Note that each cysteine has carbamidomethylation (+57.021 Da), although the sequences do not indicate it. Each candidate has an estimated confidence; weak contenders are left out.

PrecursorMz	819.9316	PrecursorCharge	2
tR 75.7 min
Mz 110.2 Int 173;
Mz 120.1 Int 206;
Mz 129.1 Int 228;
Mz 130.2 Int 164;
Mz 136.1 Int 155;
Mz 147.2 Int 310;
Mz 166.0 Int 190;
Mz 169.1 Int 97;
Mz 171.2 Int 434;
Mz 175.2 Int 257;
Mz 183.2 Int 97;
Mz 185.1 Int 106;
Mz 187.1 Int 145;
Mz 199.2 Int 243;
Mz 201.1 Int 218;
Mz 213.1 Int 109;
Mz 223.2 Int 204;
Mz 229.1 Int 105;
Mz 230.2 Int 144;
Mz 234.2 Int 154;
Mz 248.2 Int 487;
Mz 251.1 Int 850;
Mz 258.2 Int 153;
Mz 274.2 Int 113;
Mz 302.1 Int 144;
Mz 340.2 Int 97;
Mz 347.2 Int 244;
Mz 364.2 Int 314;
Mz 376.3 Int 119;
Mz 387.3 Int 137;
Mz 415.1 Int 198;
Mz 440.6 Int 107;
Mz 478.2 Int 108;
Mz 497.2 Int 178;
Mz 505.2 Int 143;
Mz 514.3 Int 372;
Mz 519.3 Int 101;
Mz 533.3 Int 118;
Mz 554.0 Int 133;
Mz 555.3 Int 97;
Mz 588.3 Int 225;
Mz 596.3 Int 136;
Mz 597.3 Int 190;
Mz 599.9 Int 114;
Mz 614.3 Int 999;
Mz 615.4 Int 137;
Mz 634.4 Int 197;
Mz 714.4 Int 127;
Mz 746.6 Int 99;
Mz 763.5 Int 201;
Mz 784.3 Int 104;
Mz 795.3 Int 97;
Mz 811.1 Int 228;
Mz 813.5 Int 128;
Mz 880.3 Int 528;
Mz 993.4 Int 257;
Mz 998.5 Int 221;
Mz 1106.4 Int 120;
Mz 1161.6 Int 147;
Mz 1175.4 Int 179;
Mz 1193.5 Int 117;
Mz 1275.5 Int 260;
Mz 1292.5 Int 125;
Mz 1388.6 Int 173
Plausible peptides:
* RSFQDMDLISVVTK (prob. 99%)
Modified residues: none; Calculated monoisotopic mass: 1637.8447 Da; Precursor error: +2.4 ppm; Explained intensity: 30%; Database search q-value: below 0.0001; Measured neutral mass: 1637.849 Da
Explained peaks:
* 880.3 = b7
* 248.2 = y2
* 147.2 = y1
* 1275.5 = b11-NH3
* 993.4 = b8
* 347.2 = y3
* 811.1 = parent-H2O²⁺
* 129.1 = a1 or y1-H2O
* 120.1 = immonium F
* 634.4 = b5
* 1175.4 = b10-H2O
* 230.2 = y2-H2O
* 554.0 = b9²⁺
* 1292.5 = b11
* 1106.4 = b9
* 533.3 = y5
* 1193.5 = b10
* 519.3 = b4

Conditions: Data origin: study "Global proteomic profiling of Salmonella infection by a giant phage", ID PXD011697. Species: Salmonella phage SPN3US. Recorded for this sample: material: cells; medium: M9CA medium with glucose. Protease for the digest: trypsin. Which instrument? Orbitrap Fusion Lumos. Fragment tolerance: 0.5 m/z.